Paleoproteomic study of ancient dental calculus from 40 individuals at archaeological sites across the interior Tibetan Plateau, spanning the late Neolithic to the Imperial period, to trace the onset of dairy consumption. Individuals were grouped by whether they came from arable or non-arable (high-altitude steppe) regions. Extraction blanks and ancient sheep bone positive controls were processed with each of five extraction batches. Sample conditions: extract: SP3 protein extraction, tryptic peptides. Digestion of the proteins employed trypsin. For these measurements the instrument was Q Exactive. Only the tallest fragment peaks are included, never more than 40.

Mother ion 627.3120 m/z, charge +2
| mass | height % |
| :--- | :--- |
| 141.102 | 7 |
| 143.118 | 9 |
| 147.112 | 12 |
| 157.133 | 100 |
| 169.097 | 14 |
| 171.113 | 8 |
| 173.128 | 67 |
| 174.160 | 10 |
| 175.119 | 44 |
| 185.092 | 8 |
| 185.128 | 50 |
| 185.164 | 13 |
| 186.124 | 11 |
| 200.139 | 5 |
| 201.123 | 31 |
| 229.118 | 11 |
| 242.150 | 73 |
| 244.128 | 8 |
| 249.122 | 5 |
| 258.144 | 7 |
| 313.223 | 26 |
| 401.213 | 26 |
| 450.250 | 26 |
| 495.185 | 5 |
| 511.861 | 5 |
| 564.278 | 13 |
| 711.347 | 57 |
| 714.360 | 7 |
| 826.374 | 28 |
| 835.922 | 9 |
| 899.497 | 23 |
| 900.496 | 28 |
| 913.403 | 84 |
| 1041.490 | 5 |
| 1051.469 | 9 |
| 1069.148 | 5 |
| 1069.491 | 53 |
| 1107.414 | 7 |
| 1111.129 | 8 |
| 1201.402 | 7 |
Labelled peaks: internal IG-CO 143.12, a(2) 157.13, internal IG 171.11, y(1) 175.12, b(2) 185.13, b(3) 242.15, internal GVS 244.13, y(3) 401.21, y(4) 564.28, y(5) 711.35, y(6) 826.37, y(7) 913.40, y(9) 1069.49
What it could be: {"AIGVSN(deam)FYPER": "99%"}
Modified residues: deamidation on N6
Monoisotopic mass: 1252.6088 Da
Precursor mass error: +0.5 ppm
Matched intensity: 60%
Backbone bonds with an ion: 8 of 10
Observed mass: 1252.609 Da